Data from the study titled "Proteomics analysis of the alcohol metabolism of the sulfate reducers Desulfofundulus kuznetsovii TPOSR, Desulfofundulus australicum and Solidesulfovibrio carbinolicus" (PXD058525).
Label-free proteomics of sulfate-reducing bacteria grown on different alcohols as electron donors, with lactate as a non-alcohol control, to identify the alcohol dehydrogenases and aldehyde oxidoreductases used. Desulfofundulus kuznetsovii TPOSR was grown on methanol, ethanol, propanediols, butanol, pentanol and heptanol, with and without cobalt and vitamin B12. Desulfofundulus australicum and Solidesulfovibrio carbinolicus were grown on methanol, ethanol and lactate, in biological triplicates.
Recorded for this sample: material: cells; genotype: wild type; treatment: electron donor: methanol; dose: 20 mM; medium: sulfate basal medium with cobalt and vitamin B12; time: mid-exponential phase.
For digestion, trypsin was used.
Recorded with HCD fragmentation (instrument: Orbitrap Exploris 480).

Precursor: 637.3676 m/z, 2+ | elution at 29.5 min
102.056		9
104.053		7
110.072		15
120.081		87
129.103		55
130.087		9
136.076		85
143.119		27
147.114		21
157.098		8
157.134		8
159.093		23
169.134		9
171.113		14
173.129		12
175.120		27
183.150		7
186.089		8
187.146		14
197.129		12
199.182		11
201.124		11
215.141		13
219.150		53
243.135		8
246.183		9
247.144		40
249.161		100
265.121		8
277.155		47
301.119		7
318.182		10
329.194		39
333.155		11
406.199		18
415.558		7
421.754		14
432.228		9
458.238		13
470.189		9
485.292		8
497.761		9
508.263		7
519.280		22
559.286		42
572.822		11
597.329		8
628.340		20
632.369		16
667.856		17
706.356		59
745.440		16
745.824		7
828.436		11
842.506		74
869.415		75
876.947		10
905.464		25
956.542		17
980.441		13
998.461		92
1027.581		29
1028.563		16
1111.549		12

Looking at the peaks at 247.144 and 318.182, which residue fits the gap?
They sit 71.038 apart, and that matches alanine (A) (residue mass 71.037).

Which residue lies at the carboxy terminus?
K = lysine.

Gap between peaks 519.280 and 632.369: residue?
It works out to 113.089, which fits leucine or isoleucine (L/I) (residue mass 113.084).

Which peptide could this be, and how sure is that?
VFANPIISADVK (confident, 99%)

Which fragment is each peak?
y1 (147.114), y2 (246.183), y5 (519.280), y6 (632.369), y7 (745.440), y8 (842.506), y8++ (421.754), y9 (956.542), y10 (1027.581), b2 (247.144), b3 (318.182), b4 (432.228), y1-H2O (129.103), y1-NH3 (130.087), a2 (219.150), internal FAN (333.155), internal PIISAD (597.329), imm(F) (120.081)
Apparently also in the isolation window: YLEYFTEPGR (2+, m/z 637.81): y1 (175.120), b2 (277.155), y3 (329.194), b3 (406.199), y4 (458.238), y5 (559.286), y6 (706.356), y7 (869.415), y8 (998.461), y9 (1111.549)